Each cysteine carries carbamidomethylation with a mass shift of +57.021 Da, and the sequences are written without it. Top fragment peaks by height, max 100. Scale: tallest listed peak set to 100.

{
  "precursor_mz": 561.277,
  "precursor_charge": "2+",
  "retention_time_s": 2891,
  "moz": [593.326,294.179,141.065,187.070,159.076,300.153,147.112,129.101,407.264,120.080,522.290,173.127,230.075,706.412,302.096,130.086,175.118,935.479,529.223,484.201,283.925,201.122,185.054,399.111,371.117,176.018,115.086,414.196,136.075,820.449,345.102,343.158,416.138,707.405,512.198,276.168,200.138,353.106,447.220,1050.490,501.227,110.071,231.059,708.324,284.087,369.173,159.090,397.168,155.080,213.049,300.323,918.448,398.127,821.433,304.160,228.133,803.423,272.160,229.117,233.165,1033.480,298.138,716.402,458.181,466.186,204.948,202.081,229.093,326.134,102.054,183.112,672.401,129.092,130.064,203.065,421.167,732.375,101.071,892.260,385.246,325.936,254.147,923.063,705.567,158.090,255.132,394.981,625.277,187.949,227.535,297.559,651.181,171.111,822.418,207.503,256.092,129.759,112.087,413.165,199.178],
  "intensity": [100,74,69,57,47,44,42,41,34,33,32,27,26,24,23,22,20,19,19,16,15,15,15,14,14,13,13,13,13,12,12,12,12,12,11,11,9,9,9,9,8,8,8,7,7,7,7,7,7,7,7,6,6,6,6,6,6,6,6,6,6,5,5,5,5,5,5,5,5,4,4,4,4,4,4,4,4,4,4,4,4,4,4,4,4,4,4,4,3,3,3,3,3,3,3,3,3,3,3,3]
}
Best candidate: ADDNIADIFK (prob. 0.99)
Modified residues: none
Molecular formula: C49H76N12O18
Monoisotopic mass: 1120.5401 Da
Bond coverage: 8 of 9
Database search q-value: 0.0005
Fragment matches:
m/z 120.080: immonium F
m/z 129.101: y1-H2O
m/z 130.086: y1-NH3
m/z 147.112: y1
m/z 159.076: a2
m/z 187.070: b2
m/z 200.138: NI-CO internal
m/z 201.122: DI-CO internal
m/z 202.081: DN-CO internal
m/z 203.065: DD-CO internal
m/z 228.133: NI internal
m/z 229.117: DI internal
m/z 230.075: DN internal
m/z 231.059: DD internal
m/z 276.168: y2-H2O
m/z 284.087: b3-H2O
m/z 294.179: y2
m/z 300.153: IAD internal
m/z 302.096: b3
m/z 343.158: DNI internal
m/z 345.102: DDN internal
m/z 398.127: b4-H2O
m/z 399.111: b4-NH3
m/z 407.264: y3
m/z 414.196: DNIA internal
m/z 416.138: b4
m/z 447.220: ADIF internal
m/z 501.227: a5
m/z 512.198: b5-NH3
m/z 522.290: y4
m/z 529.223: b5
m/z 593.326: y5
m/z 706.412: y6
m/z 803.423: y7-NH3
m/z 820.449: y7
m/z 918.448: y8-NH3
m/z 935.479: y8
m/z 1033.480: y9-NH3

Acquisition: Proteolysis: trypsin. Which instrument? Q Exactive HF-X.